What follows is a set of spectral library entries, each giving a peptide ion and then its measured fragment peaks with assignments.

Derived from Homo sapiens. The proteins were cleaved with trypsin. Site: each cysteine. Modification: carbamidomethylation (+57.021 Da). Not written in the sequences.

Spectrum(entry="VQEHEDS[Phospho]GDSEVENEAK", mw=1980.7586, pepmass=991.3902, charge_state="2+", ions=[
    (289.382,3),
    (295.122,4),
    (297.205,3),
    (325.152,6),
    (347.191,7,"y3"),
    (395.160,6),
    (461.235,5,"y4"),
    (494.259,6),
    (495.236,8),
    (528.234,9),
    (538.252,7),
    (573.297,7),
    (590.279,31,"y5"),
    (640.308,5),
    (647.730,8),
    (671.821,3),
    (689.351,6,"y6"),
    (690.344,7),
    (738.306,24,"b6"),
    (779.674,7),
    (794.279,4),
    (807.329,4,"b7-H3PO4"),
    (813.313,6,"y14^2"),
    (818.296,6,"b14^2"),
    (828.828,8,"y15-H3PO4^2"),
    (830.864,6),
    (869.350,9,"b16-H3PO4^2"),
    (877.824,8,"y15^2"),
    (878.848,7),
    (879.331,12),
    (905.427,13,"y8"),
    (907.716,2),
    (907.740,2),
    (909.918,3),
    (918.351,3,"b16^2"),
    (933.397,6),
    (942.083,3),
    (942.134,3),
    (942.386,5),
    (942.402,100,"parent-H3PO4^2"),
    (942.425,7),
    (942.477,10),
    (942.853,7),
    (942.953,4),
    (943.029,10),
    (944.230,3),
    (949.774,2),
    (978.697,2),
    (979.386,7,"b9-H3PO4"),
    (982.385,4,"parent-H2O^2"),
    (982.394,8),
    (982.890,17,"parent-NH3^2"),
    (983.379,26),
    (983.410,2),
    (983.927,5),
    (985.454,3),
    (987.026,5),
    (987.147,2),
    (989.379,2),
    (993.019,2),
    (993.044,5),
    (993.255,2),
    (993.314,11),
    (993.747,3),
    (993.797,2),
    (993.884,4),
    (994.003,6),
    (994.074,4),
    (994.366,4),
    (994.729,3),
    (994.771,6),
    (995.466,2),
    (995.659,2),
    (995.843,2),
    (996.195,3),
    (996.298,3),
    (996.507,3),
    (997.573,2),
    (997.657,2),
    (998.736,3),
    (999.429,2),
    (1004.939,4),
    (1005.002,2),
    (1020.457,3,"y9"),
    (1049.047,5),
    (1052.071,4),
    (1077.344,7,"b9"),
    (1077.474,5,"y10"),
    (1077.486,3),
    (1147.379,4,"b10-NH3"),
    (1293.407,4,"b11"),
    (1294.479,4),
    (1294.522,3,"b12-H3PO4"),
    (1295.947,2),
    (1297.746,2),
    (1392.505,2,"b12"),
    (1488.519,3,"y13"),
    (1493.525,3),
    (1522.541,3),
    (1666.612,6)
])
Chance of being right: 0.99

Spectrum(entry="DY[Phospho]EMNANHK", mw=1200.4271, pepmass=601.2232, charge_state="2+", ions=[
    (284.168,11,"y2"),
    (286.186,5),
    (313.058,10),
    (320.024,5),
    (327.058,6),
    (331.064,26),
    (331.072,5,"a2"),
    (358.183,8),
    (359.061,29,"b2"),
    (359.073,5),
    (360.080,5),
    (381.187,11,"y3-NH3"),
    (398.213,15,"y3"),
    (398.221,11),
    (401.181,6),
    (420.093,6),
    (422.200,6),
    (428.085,5),
    (434.213,5),
    (435.224,5),
    (436.217,7),
    (438.174,5),
    (448.184,6),
    (452.108,5),
    (455.195,5),
    (456.076,6),
    (459.191,6),
    (469.251,41,"y4"),
    (470.245,6),
    (487.740,7),
    (488.105,87,"b3"),
    (488.124,7),
    (488.152,5),
    (503.761,6),
    (507.175,7),
    (509.719,6),
    (514.214,5),
    (520.191,6),
    (529.853,5),
    (534.705,6,"y8-H2O^2"),
    (535.191,11,"y8-NH3^2"),
    (538.273,5),
    (538.674,5),
    (539.692,8),
    (540.203,7),
    (540.692,8),
    (543.706,26,"y8^2"),
    (543.727,6),
    (544.210,34,"y8^2 13C"),
    (548.251,5),
    (548.700,32),
    (549.189,12),
    (549.239,7),
    (551.766,5),
    (552.231,8,"parent-H3PO4^2"),
    (554.825,5),
    (561.706,6),
    (562.694,11),
    (565.289,9),
    (566.297,14),
    (566.681,7),
    (570.200,5),
    (577.221,5),
    (583.294,88,"y5"),
    (584.307,6),
    (584.350,7),
    (592.216,27,"parent-H2O^2"),
    (592.710,100,"parent-NH3^2"),
    (593.237,6),
    (593.702,7),
    (594.264,5),
    (619.148,20,"b4"),
    (634.241,6),
    (647.162,5),
    (670.166,4),
    (671.194,5),
    (680.298,5),
    (697.304,20,"y6-NH3"),
    (697.321,12),
    (698.290,5),
    (714.336,89,"y6"),
    (715.354,7),
    (724.322,8),
    (734.188,8),
    (791.352,5),
    (804.226,21,"b6"),
    (825.371,24,"y7-H2O"),
    (825.388,10),
    (826.343,16,"y7-NH3"),
    (826.413,6),
    (827.363,10),
    (843.374,70,"y7"),
    (843.398,5),
    (844.367,9),
    (905.353,5),
    (958.396,5),
    (1055.326,9,"b8"),
    (1055.345,5),
    (1073.349,5),
    (1096.389,12)
])
Chance of being right: 0.99

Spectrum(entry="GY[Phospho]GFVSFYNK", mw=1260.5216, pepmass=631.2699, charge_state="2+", ions=[
    (104.790,1),
    (226.025,9),
    (261.160,8,"y2"),
    (273.061,11,"a2"),
    (307.457,2),
    (316.169,9),
    (318.894,1),
    (358.079,23,"b3"),
    (393.188,7),
    (424.134,3),
    (424.217,15,"y3"),
    (424.225,2),
    (426.184,6),
    (457.148,9),
    (459.143,10),
    (476.116,8),
    (477.157,7,"a4"),
    (477.772,3),
    (478.152,6),
    (478.307,3),
    (479.165,10),
    (496.298,1),
    (505.144,5),
    (505.151,17,"b4"),
    (505.173,7),
    (512.210,6),
    (513.198,10),
    (557.155,4),
    (558.918,1),
    (559.197,13),
    (560.044,1),
    (561.208,7),
    (571.287,21,"y4"),
    (572.281,4),
    (576.069,3),
    (576.219,23,"a5"),
    (576.228,7),
    (580.996,2),
    (602.758,9,"y9^2"),
    (603.393,5),
    (604.206,5),
    (604.219,11,"b5"),
    (604.228,13),
    (605.935,5),
    (606.224,5),
    (608.188,7),
    (622.268,19,"parent-H2O^2"),
    (624.189,10),
    (633.675,5),
    (640.233,4),
    (640.316,6,"y5-H2O"),
    (646.245,2),
    (658.321,100,"y5"),
    (658.362,7),
    (658.397,1),
    (658.478,4),
    (659.334,14),
    (659.348,7),
    (660.316,7),
    (660.325,15),
    (661.070,4),
    (663.253,5,"a6"),
    (686.296,1),
    (691.237,7),
    (691.247,5,"b6"),
    (691.256,14),
    (702.332,6),
    (715.568,5),
    (718.256,8),
    (723.330,1),
    (736.274,6),
    (740.362,4,"y6-NH3"),
    (740.376,9),
    (757.376,11),
    (757.390,39,"y6"),
    (757.400,12),
    (758.365,9),
    (758.384,14),
    (763.294,4),
    (768.543,1),
    (774.307,6),
    (813.243,1),
    (904.460,10,"y7"),
    (905.474,8),
    (906.176,1),
    (916.530,1),
    (930.184,1),
    (944.469,6,"y8-NH3"),
    (961.471,8,"y8"),
    (961.484,16),
    (961.498,6),
    (961.525,5),
    (962.486,34),
    (984.385,7),
    (1001.375,12,"b8"),
    (1115.425,7,"b9"),
    (1368.047,2),
    (1419.077,2),
    (1474.117,1)
])
Chance of being right: 0.99